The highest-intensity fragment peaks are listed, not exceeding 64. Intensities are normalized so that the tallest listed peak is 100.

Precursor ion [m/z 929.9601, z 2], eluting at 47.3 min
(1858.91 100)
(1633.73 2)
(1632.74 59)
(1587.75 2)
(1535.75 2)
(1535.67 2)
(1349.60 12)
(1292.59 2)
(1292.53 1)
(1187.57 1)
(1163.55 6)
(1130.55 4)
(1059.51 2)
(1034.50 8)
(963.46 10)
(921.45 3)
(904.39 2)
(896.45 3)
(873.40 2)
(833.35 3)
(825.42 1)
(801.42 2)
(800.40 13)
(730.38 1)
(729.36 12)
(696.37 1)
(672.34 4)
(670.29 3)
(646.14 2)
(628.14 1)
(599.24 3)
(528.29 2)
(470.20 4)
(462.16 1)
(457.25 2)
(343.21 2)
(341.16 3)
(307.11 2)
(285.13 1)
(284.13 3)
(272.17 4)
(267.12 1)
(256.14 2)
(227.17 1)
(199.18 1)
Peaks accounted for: 272.17 = y2+ +PR; 343.21 = y3+ +A; 457.25 = y4+ +N; 528.29 = y5+ +A; 672.34 = y7+ +GS; 729.36 = y8+ +G; 800.40 = y9+ +A; 963.46 = y10+ +Y; 1034.50 = y11+ +A; 1163.55 = y12+ +E; 1292.59 = y13+ +E; 1349.60 = y14+ +G; 1535.67 = y15+ +W; 1632.74 = y16+ +P; 873.40 = y17++ +L; 227.17 = b2+ +IL; 696.37 = b6+; 825.42 = b7+ +E; 896.45 = b8+ +A; 1059.51 = b9+ +Y; 1130.55 = b10+ +A; 1187.57 = b11+ +G; 1587.75 = b16+; 199.18 = a2+; 921.45 = prec-NH3++; 1858.91 = prec+; 341.16 = int(PWG)
Proposed peptide: ILPWGEEAYAGGSANAPR
Estimated confidence: 99%
Modifications: none
Monoisotopic mass: 1857.9010 Da
Backbone bonds with an ion: 15 of 17

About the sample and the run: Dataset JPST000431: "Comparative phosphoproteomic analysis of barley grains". Conditions of this sample: organism: Hordeum vulgare; material: seed embryo; extract: phosphopeptide enrichment (HAMMOC). Proteins were proteolysed with trypsin. The mass spectrometer was TripleTOF 5600.